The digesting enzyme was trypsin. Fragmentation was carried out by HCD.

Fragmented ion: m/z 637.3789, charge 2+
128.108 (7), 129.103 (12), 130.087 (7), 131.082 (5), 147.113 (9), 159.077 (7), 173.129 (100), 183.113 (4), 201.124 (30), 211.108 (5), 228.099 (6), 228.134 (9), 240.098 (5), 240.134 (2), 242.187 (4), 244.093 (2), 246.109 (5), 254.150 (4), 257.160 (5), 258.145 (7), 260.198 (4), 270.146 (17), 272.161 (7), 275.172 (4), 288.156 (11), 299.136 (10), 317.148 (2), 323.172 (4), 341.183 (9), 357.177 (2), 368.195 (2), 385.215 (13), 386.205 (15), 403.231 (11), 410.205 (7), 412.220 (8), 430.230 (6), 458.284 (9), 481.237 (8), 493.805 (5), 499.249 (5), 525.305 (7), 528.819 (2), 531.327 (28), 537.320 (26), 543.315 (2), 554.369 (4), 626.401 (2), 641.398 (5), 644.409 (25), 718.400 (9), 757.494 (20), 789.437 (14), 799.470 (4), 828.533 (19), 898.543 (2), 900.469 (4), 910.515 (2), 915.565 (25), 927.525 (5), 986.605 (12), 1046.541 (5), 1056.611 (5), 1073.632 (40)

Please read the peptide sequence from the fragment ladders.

From precursor m/z 637.3789 and charge 2+, the neutral mass comes to 1272.743 Da.

y series read C-terminus first; origin at water plus a proton (19.018):
y1 147.113: +128.095 = K
y2 275.172: +128.059 = Q
y3 403.231: +128.059 = Q
y4 531.327: +128.096 = K
y5 644.409: +113.082 = L/I
y6 757.494: +113.085 = L/I
y7 828.533: +71.039 = A
y8 915.565: +87.032 = S
y9 986.605: +71.040 = A
y10 1073.632: +87.027 = S
Delta mass, final y ion to intact peptide (MH+): 200.12 = possibly L/I + S, or T + V

Take a proton (1.007) as the start and read the b series from the N-terminus:
b2 201.124: +200.117 = possibly L/I + S, or T + V
b3 288.156: +87.032 = S

From these steps alone: {200.117}SASALLKQQK. L stands for leucine or isoleucine, which have the same mass.

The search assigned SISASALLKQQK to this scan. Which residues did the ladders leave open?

- SI: calculated 200.116, observed 200.117
The whole peptide comes to 1272.740 Da, against 1272.743 measured.

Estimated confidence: firm, 99%
Assignments:
mz,ion
129.103,y1-H2O
130.087,y1-NH3
131.082,int. SA-CO
147.113,y1
159.077,int. SA
173.129,a2
183.113,b2-H2O
201.124,b2
228.099,int. SAS-H2O
242.187,int. LK
246.109,int. SAS
254.150,int. ISA-H2O
257.160,y2-H2O
258.145,y2-NH3
270.146,b3-H2O
272.161,int. ISA
275.172,y2
288.156,b3
317.148,int. SASA
341.183,b4-H2O
386.205,y3-NH3
403.231,y3
458.284,y8²⁺
493.805,y9²⁺
499.249,b6-H2O
531.327,y4
537.320,y10²⁺
644.409,y5
757.494,y6
828.533,y7
898.543,y8-NH3
915.565,y8
986.605,y9
1056.611,y10-NH3
1073.632,y10